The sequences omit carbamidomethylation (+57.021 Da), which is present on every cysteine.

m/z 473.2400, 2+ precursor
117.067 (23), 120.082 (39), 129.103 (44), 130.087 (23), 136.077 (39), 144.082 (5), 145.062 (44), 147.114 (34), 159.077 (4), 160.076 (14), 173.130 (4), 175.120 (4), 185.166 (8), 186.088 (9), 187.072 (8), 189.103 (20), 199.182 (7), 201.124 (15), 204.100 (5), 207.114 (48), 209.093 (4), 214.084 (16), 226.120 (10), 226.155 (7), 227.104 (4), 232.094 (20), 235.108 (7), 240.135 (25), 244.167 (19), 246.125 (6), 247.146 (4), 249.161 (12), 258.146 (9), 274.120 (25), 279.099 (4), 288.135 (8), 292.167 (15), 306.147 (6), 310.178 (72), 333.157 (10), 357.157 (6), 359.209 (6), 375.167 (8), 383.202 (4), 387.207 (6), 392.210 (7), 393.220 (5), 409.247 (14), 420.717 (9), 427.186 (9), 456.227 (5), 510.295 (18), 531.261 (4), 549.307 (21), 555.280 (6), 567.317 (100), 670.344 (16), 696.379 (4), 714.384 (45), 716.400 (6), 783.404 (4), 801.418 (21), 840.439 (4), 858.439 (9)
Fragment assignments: 567.32 is y5 | 310.18 is y2 | 207.11 is internal SF-28 | 714.38 is y6 | 145.06 is b2 | 129.10 is y1-18 | 136.08 is immonium Y | 120.08 is immonium F | 147.11 is y1 | 240.14 is internal GTV-18 | 117.07 is a2 | 130.09 is y1-17 | 549.31 is y5-18 | 801.42 is y7 | 232.09 is b3 | 510.30 is y4 | 214.08 is b3-18 | 292.17 is y2-18 | 201.12 is internal TV | 409.25 is y3 | 258.15 is internal GTV | 858.44 is y8 | 420.72 is y8-18^2+ | 288.14 is internal FGT-18 | 235.11 is internal SF | 392.21 is y7-18^2+ | 306.15 is internal FGT | 204.10 is a3 | 783.40 is y7-18 | 173.13 is internal TV-28 | 696.38 is y6-18 | 159.08 is internal GT
Match: SGSFGTVYK (confidence 0.99)
Modified residues: none | Elemental formula: C43H64N10O14 | Share of listed intensity explained: 74% | Cleavages seen: 8 of 8 | Order taken from the database: none

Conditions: The sample was obtained from Homo sapiens. Precursors were fragmented using HCD.